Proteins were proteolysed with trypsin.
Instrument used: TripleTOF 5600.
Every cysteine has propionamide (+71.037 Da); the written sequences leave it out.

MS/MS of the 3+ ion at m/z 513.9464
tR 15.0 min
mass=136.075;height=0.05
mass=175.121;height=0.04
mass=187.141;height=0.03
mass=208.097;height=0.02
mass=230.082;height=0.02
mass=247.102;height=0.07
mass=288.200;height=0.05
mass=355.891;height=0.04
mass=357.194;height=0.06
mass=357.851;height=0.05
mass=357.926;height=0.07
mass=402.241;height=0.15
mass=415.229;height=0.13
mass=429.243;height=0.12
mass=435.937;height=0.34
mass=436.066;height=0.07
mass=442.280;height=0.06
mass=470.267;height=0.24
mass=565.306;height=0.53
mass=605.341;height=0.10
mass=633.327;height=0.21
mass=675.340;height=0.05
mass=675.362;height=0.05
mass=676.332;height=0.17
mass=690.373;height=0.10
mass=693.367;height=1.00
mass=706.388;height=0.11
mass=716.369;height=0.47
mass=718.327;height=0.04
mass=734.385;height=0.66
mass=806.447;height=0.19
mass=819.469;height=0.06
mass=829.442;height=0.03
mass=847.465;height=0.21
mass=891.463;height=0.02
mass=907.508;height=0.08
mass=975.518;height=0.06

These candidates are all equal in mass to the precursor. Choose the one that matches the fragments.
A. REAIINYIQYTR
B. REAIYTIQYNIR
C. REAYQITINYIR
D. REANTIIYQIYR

Option B.

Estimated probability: 0.98
Ions assigned: 693.367 is y5, 734.385 is b6, 565.306 is y4, 716.369 is b6-H2O, 470.267 is b4, 633.327 is b5, 847.465 is b7, 806.447 is y6, 676.332 is y5-NH3, 402.241 is y3, 415.229 is b7-H2O++, 706.388 is a6, 605.341 is a5, 907.508 is y7, 975.518 is b8, 357.194 is b3, 819.469 is a7, 288.200 is y2, 136.075 is immonium Y, 175.121 is y1, 829.442 is b7-H2O